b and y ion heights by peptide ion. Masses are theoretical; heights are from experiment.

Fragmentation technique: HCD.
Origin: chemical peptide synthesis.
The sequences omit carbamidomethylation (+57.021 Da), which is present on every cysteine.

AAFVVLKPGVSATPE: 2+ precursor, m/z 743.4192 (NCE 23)
245.113 1.000 y2
1241.725 0.350 b13
757.373 0.150 y8
488.287 0.140 b5
601.371 0.140 b6
389.218 0.120 b4
290.150 0.080 b3
998.552 0.080 y10
346.161 0.070 y3
885.468 0.070 y9
1097.620 0.060 y11
621.366 0.040 b13++
982.608 0.040 b10
1140.678 0.040 b12
729.466 0.030 b7
504.230 0.010 y5
1069.641 0.010 b11
1196.688 0.010 y12

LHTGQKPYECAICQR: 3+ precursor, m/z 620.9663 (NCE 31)
251.150 1.000 b2
805.874 0.870 y13++
1196.519 0.840 y9
807.360 0.340 y6
463.208 0.210 y3
662.810 0.210 y10++
598.763 0.200 y9++
576.292 0.190 y4
647.329 0.180 y5
936.403 0.180 y7
755.350 0.170 y12++
1099.466 0.170 y8
352.198 0.130 b3
175.119 0.090 y1
303.178 0.050 y2

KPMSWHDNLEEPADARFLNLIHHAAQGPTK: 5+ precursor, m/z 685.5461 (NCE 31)
592.001 1.000 y16+++
405.217 0.647 y8++
672.367 0.647 y7
809.426 0.529 y8
473.746 0.392 y9++
601.330 0.333 y6
147.113 0.314 y1
729.387 0.294 y20+++
772.401 0.294 y21+++
498.721 0.255 b8++
946.485 0.255 y9
684.306 0.196 b11++
886.453 0.177 y24+++
402.235 0.157 y4
441.700 0.157 b7++
530.293 0.157 y5
1029.056 0.157 y19++
555.263 0.137 b9++
619.785 0.137 b10++
932.139 0.118 y25+++
345.213 0.098 y3
751.357 0.098 b19+++
810.096 0.098 y22+++
226.155 0.078 b2
384.187 0.078 b6++
848.110 0.078 y23+++
882.393 0.078 b7
1109.520 0.078 b9
732.832 0.059 b12++
1059.569 0.059 y10
1158.098 0.059 y21++
1183.073 0.059 b20++
1367.605 0.059 b11
444.228 0.039 b4
467.265 0.039 y13+++
586.830 0.039 y11++

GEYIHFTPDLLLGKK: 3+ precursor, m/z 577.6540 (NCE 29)
445.313 1.000 y4
772.945 0.830 y13++
634.872 0.820 y11++
442.284 0.670 y8++
558.397 0.580 y5
883.561 0.550 y8
848.394 0.470 b7
332.229 0.460 y3
1060.473 0.400 b9
187.071 0.380 b2
1173.557 0.290 b10
671.481 0.270 y6
691.414 0.230 y12++
350.135 0.220 b3
786.508 0.200 y7
336.244 0.160 y6++
747.346 0.160 b6
984.609 0.150 y9
1131.677 0.150 y10
587.282 0.140 b10++
600.278 0.140 b5
279.702 0.130 y5++
147.113 0.110 y1
424.701 0.090 b7++
530.740 0.070 b9++
566.342 0.060 y10++
1286.642 0.060 b11
223.160 0.050 y4++
275.208 0.050 y2
463.219 0.040 b4
492.808 0.040 y9++
643.824 0.040 b11++
473.227 0.020 b8++
1268.736 0.020 y11

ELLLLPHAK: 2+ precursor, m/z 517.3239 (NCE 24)
452.262 1.000 y4
565.346 0.750 y5
678.430 0.700 y6
791.514 0.630 y7
243.134 0.470 b2
356.218 0.270 b3
679.439 0.250 b6
396.261 0.210 y7++
469.302 0.160 b4
355.209 0.080 y3
582.386 0.060 b5
218.150 0.050 y2
339.719 0.040 y6++
452.803 0.040 y8++
147.113 0.030 y1
887.535 0.020 b8
816.498 0.010 b7

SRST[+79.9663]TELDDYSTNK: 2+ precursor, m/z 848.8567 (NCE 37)
261.156 1.000 y2
449.235 0.600 y4
362.203 0.530 y3
147.113 0.510 y1
612.299 0.430 y5
727.326 0.210 y6
842.353 0.180 y7
955.437 0.160 y8

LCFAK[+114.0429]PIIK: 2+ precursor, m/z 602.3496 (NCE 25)
930.577 1.000 y7
274.122 0.550 b2
545.807 0.430 y8++
470.334 0.320 y4
783.509 0.310 y6
712.472 0.140 y5
147.113 0.130 y1
465.792 0.120 y7++
734.365 0.120 b5
1057.586 0.080 b8
421.190 0.060 b3
1090.608 0.060 y8
260.197 0.050 y2
944.502 0.050 b7

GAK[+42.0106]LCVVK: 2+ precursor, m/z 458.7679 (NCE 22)
394.739 1.000 y6++
618.364 0.980 y5
299.171 0.780 b3
505.280 0.400 y4
788.470 0.370 y6
147.113 0.260 y1
246.181 0.190 y2
430.257 0.150 y7++
129.066 0.140 b2
770.423 0.130 b7
412.255 0.120 b4
671.354 0.110 b6
345.250 0.070 y3
572.286 0.040 b5
336.181 0.010 b6++